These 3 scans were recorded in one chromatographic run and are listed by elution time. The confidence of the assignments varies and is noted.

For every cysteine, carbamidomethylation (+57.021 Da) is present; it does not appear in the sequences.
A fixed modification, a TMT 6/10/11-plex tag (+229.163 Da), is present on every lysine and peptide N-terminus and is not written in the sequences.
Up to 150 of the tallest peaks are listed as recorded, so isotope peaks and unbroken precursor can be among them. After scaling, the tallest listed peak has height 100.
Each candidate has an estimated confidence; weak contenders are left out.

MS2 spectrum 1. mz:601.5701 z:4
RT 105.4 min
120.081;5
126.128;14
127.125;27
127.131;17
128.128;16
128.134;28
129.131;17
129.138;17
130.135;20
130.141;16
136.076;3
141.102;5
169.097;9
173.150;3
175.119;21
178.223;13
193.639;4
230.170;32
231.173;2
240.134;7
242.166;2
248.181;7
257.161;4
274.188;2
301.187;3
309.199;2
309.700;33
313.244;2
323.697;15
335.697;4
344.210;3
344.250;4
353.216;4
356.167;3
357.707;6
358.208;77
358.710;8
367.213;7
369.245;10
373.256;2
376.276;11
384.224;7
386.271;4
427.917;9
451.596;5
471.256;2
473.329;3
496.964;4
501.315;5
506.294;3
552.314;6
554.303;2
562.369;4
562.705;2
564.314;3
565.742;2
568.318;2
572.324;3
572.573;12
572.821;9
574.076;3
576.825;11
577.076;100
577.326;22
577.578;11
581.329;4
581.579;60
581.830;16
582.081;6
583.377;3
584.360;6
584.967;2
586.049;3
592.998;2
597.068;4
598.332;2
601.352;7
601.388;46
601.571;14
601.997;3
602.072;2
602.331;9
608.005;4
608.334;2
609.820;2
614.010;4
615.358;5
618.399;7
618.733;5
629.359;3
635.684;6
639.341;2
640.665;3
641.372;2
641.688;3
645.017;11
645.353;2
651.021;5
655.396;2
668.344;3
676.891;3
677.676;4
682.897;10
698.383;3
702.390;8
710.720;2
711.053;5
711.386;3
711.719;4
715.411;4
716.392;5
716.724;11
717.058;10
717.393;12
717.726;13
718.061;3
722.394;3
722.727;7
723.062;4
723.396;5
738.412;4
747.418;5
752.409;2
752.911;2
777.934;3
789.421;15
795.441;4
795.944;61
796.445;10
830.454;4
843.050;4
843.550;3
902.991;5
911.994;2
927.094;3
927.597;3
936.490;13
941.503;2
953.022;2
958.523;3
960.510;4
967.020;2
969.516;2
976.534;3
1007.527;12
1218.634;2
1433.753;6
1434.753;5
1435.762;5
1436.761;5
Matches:
#1 RPYS[+79.9663]PEKAFSSNQVVR, 99%
Elemental formula: C98[13C]8H170N27[15N]2O32P
Theoretical neutral mass: 2402.2513 Da
Protein: Nuclear cap-binding protein subunit 3 (Ncbp3, Q8BZR9)
Location: 492-507
Residues the ladder does not order: none
Annotation: {"577.076": "p-H3PO4++++", "358.208": "b4-H3PO4++", "795.944": "y12++", "230.170": "cleaved tag", "128.134": "reporter ion", "127.125": "reporter ion", "577.326": "p-H3PO4++++ 13C", "175.119": "y1", "130.135": "reporter ion", "127.131": "reporter ion", "129.138": "reporter ion", "129.131": "reporter ion", "130.141": "reporter ion", "128.128": "reporter ion", "789.421": "y7", "323.697": "b3++", "126.128": "reporter ion", "601.571": "p++++", "936.490": "y8", "1007.527": "y9", "577.578": "p-H3PO4++++ 13C2", "796.445": "y12++ 13C", "682.897": "y10++", "358.710": "b4-H3PO4++ 13C", "702.390": "y6", "618.399": "a3", "584.360": "internal-PEK", "615.358": "y5", "747.418": "y11++", "120.081": "imm(F)", "902.991": "b12-H3PO4++", "501.315": "y4", "193.639": "b1++", "597.068": "p-H2O++++", "830.454": "y13-H3PO4++", "386.271": "b1", "738.412": "y11-H2O++", "677.676": "b13+++", "960.510": "y15-H3PO4++", "257.161": "y2-NH3", "715.411": "b4-H3PO4", "136.076": "imm(Y)", "629.359": "b3-NH3", "471.256": "b6-H3PO4++", "373.256": "y3", "941.503": "b6-H3PO4", "274.188": "y2", "598.332": "y5-NH3", "911.994": "y14-H3PO4++", "967.020": "b13-H3PO4++", "242.166": "b2++", "655.396": "internal-PEKA", "231.173": "cleaved tag 13C"}

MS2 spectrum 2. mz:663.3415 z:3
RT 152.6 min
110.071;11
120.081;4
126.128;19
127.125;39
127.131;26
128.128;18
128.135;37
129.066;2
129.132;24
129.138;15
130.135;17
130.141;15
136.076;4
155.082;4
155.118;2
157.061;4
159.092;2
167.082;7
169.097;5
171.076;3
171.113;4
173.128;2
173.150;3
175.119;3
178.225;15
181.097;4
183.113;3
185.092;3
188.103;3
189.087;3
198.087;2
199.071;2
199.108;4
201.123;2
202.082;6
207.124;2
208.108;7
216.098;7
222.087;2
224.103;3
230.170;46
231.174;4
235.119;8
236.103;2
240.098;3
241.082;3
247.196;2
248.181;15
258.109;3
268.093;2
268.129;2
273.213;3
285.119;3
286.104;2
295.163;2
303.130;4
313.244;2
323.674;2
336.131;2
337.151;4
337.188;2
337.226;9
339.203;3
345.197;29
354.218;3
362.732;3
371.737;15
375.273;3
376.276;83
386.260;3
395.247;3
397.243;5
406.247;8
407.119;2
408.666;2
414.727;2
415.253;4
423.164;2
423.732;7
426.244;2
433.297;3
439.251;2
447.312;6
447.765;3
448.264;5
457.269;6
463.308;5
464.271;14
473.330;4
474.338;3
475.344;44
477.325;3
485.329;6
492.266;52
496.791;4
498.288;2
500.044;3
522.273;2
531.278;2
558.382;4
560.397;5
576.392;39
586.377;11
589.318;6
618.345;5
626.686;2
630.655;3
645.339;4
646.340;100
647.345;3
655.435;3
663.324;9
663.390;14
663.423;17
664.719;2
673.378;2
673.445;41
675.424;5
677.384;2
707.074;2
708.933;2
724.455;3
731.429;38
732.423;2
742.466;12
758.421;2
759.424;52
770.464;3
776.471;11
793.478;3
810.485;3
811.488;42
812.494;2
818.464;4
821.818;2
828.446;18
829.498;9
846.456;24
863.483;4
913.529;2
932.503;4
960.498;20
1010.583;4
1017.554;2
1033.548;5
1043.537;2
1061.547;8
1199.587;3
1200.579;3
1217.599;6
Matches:
#1 DFPGISNTSS[+79.9663]PTVK, 98%
Elemental formula: C79[13C]8H141N18[15N]2O30P
Theoretical neutral mass: 1987.0069 Da
Residues the ladder does not order: S9-S10
Annotation: {"646.340": "b4", "376.276": "y1", "492.266": "b2", "759.424": "b5", "230.170": "cleaved tag", "475.344": "y2", "673.445": "y4", "127.125": "reporter ion", "576.392": "y3", "731.429": "a5", "128.135": "reporter ion", "345.197": "b1", "127.131": "reporter ion", "129.132": "reporter ion", "846.456": "b6", "960.498": "b7", "126.128": "reporter ion", "128.128": "reporter ion", "828.446": "b6-H2O", "130.135": "reporter ion", "129.138": "reporter ion", "130.141": "reporter ion", "371.737": "y5-H3PO4++", "464.271": "a2", "742.466": "y5-H3PO4", "829.498": "y6-H3PO4", "337.226": "y4++", "1061.547": "b8", "216.098": "internal-NT", "202.082": "internal-SN", "589.318": "b3", "1217.599": "b10-H3PO4", "1033.548": "a8", "618.345": "a4", "171.113": "internal-GI", "818.464": "a6", "415.253": "y6-H3PO4++", "231.174": "cleaved tag 13C", "181.097": "internal-PT-H2O", "303.130": "internal-SNT", "199.108": "internal-PT", "155.082": "internal-PG", "932.503": "a7", "558.382": "y3-H2O", "120.081": "imm(F)", "171.076": "internal-TS-H2O", "647.345": "b4 13C", "285.119": "internal-SNT-H2O", "183.113": "internal-IS-H2O", "655.435": "y4-H2O", "189.087": "internal-TS", "188.103": "internal-NT-CO", "1043.537": "b8-H2O", "198.087": "internal-NT-H2O", "201.123": "internal-IS", "173.128": "internal-IS-CO"}

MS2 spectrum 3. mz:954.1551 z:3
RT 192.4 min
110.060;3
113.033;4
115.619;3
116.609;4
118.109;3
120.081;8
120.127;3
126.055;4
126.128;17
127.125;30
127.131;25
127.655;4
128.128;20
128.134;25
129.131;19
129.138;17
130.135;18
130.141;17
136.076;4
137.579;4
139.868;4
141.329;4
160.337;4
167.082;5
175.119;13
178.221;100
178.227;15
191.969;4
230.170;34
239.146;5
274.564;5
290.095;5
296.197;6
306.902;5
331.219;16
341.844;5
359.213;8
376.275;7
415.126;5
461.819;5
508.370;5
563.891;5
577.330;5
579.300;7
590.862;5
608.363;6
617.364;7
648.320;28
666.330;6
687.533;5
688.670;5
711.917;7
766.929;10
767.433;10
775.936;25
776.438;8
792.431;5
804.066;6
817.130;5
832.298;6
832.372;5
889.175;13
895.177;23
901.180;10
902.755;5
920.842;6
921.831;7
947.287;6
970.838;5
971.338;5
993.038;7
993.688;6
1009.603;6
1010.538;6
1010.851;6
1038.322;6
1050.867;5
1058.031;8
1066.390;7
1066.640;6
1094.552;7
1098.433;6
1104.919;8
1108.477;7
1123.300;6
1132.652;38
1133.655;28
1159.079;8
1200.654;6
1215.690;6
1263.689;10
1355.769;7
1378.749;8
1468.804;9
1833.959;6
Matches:
#1 EYGS[+79.9663]PLKAYT[+79.9663]PVVVTLWYR, 80%
#2 EYGSPLKAY[+79.9663]T[+79.9663]PVVVTLWYR, 10%
The peaks do not settle the modification site.
Protein: Cyclin-dependent kinase 11B (Cdk11b, P24788)
Location: 575-593
Annotation, taking the likeliest candidate: {"1132.652": "y9", "230.170": "cleaved tag", "127.125": "reporter ion", "648.320": "b4-H3PO4", "1133.655": "y9 13C", "128.134": "reporter ion", "127.131": "reporter ion", "128.128": "reporter ion", "129.131": "reporter ion", "130.135": "reporter ion", "126.128": "reporter ion", "130.141": "reporter ion", "129.138": "reporter ion", "331.219": "a1", "175.119": "y1", "1378.749": "y11-H3PO4", "359.213": "b1", "579.300": "b3", "608.363": "b7-H3PO4++", "1215.690": "b7-H3PO4", "136.076": "imm(Y)"}

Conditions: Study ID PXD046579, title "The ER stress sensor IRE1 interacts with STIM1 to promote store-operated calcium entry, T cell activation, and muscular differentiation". The specimen is from Mus musculus. Experimental condition: strain: mouse embryonic fibroblasts; material: cells; medium: 25 mM glucose medium; extract: Fe-NTA phosphopeptide enrichment; mixed genotypes: IRE1 knockout and IRE1 knockout with IRE1-HA re-expression. Proteins were subjected to digestion with trypsin. Recorded with HCD fragmentation (instrument: Orbitrap Fusion Lumos).